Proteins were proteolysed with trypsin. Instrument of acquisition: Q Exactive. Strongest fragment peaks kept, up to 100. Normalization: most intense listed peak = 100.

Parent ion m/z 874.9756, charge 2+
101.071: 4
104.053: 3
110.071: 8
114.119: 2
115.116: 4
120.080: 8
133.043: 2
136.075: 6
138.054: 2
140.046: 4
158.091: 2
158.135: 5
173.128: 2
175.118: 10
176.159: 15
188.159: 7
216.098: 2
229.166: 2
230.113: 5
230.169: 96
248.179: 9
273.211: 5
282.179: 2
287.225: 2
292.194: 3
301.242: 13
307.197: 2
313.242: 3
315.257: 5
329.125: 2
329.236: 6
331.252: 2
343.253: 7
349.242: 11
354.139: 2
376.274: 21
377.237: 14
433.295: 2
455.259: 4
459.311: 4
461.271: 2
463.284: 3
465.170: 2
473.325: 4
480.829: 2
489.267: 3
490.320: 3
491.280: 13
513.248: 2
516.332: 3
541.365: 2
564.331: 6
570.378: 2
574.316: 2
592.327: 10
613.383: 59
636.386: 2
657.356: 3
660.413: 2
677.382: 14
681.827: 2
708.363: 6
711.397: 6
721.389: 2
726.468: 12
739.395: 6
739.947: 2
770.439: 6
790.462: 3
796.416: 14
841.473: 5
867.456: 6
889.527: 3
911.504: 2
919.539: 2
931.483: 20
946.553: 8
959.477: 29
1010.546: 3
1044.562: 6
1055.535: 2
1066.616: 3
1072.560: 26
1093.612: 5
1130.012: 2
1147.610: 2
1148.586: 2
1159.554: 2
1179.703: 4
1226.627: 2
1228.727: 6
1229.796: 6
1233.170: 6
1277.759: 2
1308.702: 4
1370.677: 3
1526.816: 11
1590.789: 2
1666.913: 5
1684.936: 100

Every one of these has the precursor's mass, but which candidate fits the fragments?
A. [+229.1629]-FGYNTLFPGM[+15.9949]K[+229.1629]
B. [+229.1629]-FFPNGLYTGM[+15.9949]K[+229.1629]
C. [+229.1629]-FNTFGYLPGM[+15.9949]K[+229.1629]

Result: C, [+229.1629]-FNTFGYLPGM[+15.9949]K[+229.1629]. Matches (b and y ions) = 5 for A, 3 for B and 12 for C.

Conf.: secure
Identified fragments:
| m/z | ion |
|---|---|
| 376.274 | y1 |
| 677.382 | y4 |
| 790.462 | y5 |
| 1010.546 | y7 |
| 377.237 | b1 |
| 491.280 | b2 |
| 592.327 | b3 |
| 739.395 | b4 |
| 796.416 | b5 |
| 959.477 | b6 |
| 1072.560 | b7 |
| 1226.627 | b9 |
| 459.311 | y2-CH4SO |
| 516.332 | y3-CH4SO |
| 613.383 | y4-CH4SO |
| 726.468 | y5-CH4SO |
| 889.527 | y6-CH4SO |
| 946.553 | y7-CH4SO |
| 1093.612 | y8-CH4SO |
| 1308.702 | y10-CH4SO |
| 574.316 | b3-H2O |
| 721.389 | b4-H2O |
| 1055.535 | b7-NH3 |
| 349.242 | a1 |
| 463.284 | a2 |
| 564.331 | a3 |
| 711.397 | a4 |
| 931.483 | a6 |
| 1044.562 | a7 |
| 104.053 | Imm-M |
| 120.080 | Imm-F |
| 136.075 | Imm-Y |
| 230.169 | tag ion |